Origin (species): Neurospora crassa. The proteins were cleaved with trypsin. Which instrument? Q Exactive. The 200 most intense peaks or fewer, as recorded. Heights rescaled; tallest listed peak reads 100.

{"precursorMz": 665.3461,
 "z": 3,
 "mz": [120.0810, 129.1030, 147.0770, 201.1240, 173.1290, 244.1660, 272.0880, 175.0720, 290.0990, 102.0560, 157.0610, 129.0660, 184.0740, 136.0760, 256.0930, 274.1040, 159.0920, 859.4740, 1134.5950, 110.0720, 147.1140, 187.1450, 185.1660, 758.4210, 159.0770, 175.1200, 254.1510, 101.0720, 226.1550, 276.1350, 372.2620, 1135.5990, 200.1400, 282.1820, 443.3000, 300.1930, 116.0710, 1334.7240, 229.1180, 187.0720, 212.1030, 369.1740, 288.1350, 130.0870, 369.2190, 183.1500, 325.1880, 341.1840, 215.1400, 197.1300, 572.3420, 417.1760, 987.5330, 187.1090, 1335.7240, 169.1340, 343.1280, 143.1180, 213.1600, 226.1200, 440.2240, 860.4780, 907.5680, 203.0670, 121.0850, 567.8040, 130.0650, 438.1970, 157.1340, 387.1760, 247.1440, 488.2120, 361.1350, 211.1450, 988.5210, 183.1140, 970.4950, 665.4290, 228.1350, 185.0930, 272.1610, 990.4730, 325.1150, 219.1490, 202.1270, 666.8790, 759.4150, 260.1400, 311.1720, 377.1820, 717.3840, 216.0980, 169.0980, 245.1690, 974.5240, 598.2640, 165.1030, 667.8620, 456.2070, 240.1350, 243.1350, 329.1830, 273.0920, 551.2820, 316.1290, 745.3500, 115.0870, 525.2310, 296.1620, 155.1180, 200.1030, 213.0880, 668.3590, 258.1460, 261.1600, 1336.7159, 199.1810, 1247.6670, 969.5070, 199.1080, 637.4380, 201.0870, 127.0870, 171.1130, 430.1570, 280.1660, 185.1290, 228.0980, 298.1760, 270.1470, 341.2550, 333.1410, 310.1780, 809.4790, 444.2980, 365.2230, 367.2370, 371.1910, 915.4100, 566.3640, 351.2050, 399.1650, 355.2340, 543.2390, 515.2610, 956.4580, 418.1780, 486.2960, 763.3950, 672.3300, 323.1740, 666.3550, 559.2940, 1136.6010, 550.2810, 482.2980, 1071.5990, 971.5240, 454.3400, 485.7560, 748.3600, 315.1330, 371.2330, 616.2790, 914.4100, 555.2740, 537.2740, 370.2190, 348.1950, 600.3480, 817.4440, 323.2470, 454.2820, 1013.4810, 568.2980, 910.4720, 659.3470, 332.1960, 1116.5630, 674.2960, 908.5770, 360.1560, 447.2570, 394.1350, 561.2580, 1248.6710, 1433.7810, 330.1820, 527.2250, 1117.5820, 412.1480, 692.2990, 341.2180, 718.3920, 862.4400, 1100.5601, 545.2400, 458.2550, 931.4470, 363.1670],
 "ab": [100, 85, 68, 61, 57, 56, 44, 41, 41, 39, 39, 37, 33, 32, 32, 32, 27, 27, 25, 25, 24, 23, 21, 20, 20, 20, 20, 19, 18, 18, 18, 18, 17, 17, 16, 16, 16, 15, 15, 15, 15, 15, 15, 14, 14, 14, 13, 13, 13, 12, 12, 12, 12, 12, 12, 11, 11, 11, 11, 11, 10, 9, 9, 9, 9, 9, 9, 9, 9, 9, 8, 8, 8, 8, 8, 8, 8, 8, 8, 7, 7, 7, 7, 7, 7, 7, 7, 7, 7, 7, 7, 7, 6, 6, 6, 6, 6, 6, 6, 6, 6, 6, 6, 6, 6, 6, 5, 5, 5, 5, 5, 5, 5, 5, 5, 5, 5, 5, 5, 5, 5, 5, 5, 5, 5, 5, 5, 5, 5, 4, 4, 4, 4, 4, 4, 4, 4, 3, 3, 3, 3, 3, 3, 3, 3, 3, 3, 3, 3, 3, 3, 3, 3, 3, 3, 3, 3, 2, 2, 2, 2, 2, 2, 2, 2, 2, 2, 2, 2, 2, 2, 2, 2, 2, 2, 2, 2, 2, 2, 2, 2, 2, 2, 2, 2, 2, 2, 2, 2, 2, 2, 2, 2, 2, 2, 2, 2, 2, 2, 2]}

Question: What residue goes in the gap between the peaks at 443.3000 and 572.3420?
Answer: Subtraction gives 129.0420, which matches the residue mass of glutamate (E) (129.0426).

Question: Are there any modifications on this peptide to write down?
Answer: None.

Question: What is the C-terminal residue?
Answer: The residue is lysine (K).

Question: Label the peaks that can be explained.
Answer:
y1 +K: 147.1140
y2 +P: 244.1660
y3 +K: 372.2620
y4 +A: 443.3000
y5 +E: 572.3420
y6 +W: 758.4210
y7 +T: 859.4740
y8 +Q: 987.5330
y9 +F: 1134.5950
y9^2+: 567.8040
y10 +I: 1247.6670
y11 +S: 1334.7240
y11^2+: 667.8620
y12 +V: 1433.7810
y14^2+ +SL: 817.4440
b2 +SS: 175.0720
b3 +D: 290.0990
b4 +A: 361.1350
b6 +SL: 561.2580
y1-H2O: 129.1030
y1-NH3: 130.0870
y2-H2O: 226.1550
y3-NH3: 355.2340
y8-H2O: 969.5070
y8-NH3: 970.4950
y8-NH3^2+: 485.7560
y9-NH3: 1117.5820
y9-NH3^2+: 559.2940
b2-H2O: 157.0610
b3-H2O: 272.0880
b4-H2O: 343.1280
b5-H2O: 430.1570
b6-H2O: 543.2390
a2: 147.0770
a4: 333.1410
prec-H2O^3+: 659.3470
int ASL-H2O: 254.1510
int SDA-H2O: 256.0930
int ASL: 272.1610
int SDA: 274.1040
int SLV-H2O: 282.1820
int SLV: 300.1930
int EAK-H2O: 311.1720
int EAK: 329.1830
int SIF-H2O: 330.1820
int SIF: 348.1950
int ASLV: 371.2330
int FQT: 377.1820
int TWE-H2O: 399.1650
int TWE: 417.1760
int TWEA: 488.2120
int WEAK: 515.2610
int QTWE: 545.2400
Imm-Q: 101.0720
Imm-E: 102.0560
Imm-F: 120.0810
Imm-W: 159.0920
Imm-F iso1: 121.0850
y2 iso1: 245.1690
b3-H2O iso1: 273.0920
int TWE iso1: 418.1780
y11^2+ iso1: 668.3590
y7 iso1: 860.4780
y9 iso1: 1135.5990
y9 iso2: 1136.6010
y10 iso1: 1248.6710
y11 iso1: 1335.7240
y11 iso2: 1336.7159

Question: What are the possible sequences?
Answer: SSDASLVSIFQTWEAKPK
Conf.: 99%